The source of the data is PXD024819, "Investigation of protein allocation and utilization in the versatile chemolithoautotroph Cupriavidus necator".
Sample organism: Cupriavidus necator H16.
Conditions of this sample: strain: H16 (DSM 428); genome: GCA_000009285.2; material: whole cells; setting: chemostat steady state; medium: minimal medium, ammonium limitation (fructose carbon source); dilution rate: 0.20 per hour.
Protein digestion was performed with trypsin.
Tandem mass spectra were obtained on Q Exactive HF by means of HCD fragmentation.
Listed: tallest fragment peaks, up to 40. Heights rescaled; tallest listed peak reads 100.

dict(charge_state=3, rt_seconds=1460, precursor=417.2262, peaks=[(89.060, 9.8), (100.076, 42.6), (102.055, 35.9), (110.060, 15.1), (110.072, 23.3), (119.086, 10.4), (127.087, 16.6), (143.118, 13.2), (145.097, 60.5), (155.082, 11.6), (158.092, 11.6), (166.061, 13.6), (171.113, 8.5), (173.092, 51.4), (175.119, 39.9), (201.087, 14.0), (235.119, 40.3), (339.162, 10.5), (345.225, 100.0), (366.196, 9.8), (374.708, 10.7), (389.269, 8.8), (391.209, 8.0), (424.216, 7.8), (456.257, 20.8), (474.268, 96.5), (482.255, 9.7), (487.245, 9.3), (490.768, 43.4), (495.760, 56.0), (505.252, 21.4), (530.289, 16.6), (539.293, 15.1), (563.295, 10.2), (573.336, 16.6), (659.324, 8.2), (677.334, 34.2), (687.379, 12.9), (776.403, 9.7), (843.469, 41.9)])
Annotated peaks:
175.119	y1
345.225	y3
474.268	y4
573.336	y5
687.379	y6
843.469	y8
490.768	y9^2
539.293	y10^2
173.092	b2
563.295	b6
677.334	b7
776.403	b8
158.092	y1-NH3
456.257	y4-H2O
482.255	y9-NH3^2
530.289	y10-H2O^2
155.082	b2-H2O
659.324	b7-H2O
145.097	a2
143.118	internal GL-CO
171.113	internal GL
235.119	internal PH
391.209	internal PHGV
505.252	internal PHGVN
102.055	immonium E
110.072	immonium H
Best hit: ATPHGVNVEGLR
Confidence: high, 99%
Modified residues: none; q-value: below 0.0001; Protein: Acyl-[acyl-carrier-protein]--UDP-N-acetylglucosamine O-acyltransferase (lpxA, Q0KA28); Position in protein: 192-203; Protein's organism: Cupriavidus necator; Observed mass: 1248.657 Da; Order taken from the database: A1-T2, G5-V6, G10-L11